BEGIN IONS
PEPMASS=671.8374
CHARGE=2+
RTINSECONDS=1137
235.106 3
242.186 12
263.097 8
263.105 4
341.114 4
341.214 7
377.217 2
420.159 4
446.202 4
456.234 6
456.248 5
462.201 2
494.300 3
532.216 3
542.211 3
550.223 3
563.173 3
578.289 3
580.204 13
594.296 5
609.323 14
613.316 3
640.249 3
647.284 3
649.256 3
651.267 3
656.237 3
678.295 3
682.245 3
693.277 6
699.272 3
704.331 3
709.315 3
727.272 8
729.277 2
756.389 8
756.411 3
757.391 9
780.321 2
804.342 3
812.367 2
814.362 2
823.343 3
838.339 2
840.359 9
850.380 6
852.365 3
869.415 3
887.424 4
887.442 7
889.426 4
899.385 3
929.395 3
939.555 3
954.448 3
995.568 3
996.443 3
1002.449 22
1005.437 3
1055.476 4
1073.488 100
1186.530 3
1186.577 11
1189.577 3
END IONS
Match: [+57.0215]-VLADMFDFLSK
Assignment confidence: 85%
Other contenders: none
Modified residues: carbamidomethylation on the N-terminus
Molecular formula: C62H95N13O18S
Backbone bonds with an ion: 8 of 10
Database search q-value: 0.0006
Source protein: Cilia- and flagella-associated protein 91 (Cfap91, Q8BRC6)
Location: 574-584
Order taken from the database: L9-K11
Fragment ions: 242.186 [a2], 341.214 [b3], 456.248 [b4], 494.300 [y4], 609.323 [y5], 756.389 [y6], 869.415 [y7-H2O], 887.442 [y7], 996.443 [b8], 1002.449 [y8], 1055.476 [y9-H2O], 1073.488 [y9], 1186.577 [y10]

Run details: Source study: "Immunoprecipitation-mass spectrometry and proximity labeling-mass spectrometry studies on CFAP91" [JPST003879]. The sample was obtained from Mus musculus. Recorded for this sample: method: nanoLC-MS/MS, timsTOF Pro. The enzyme used for digestion was trypsin.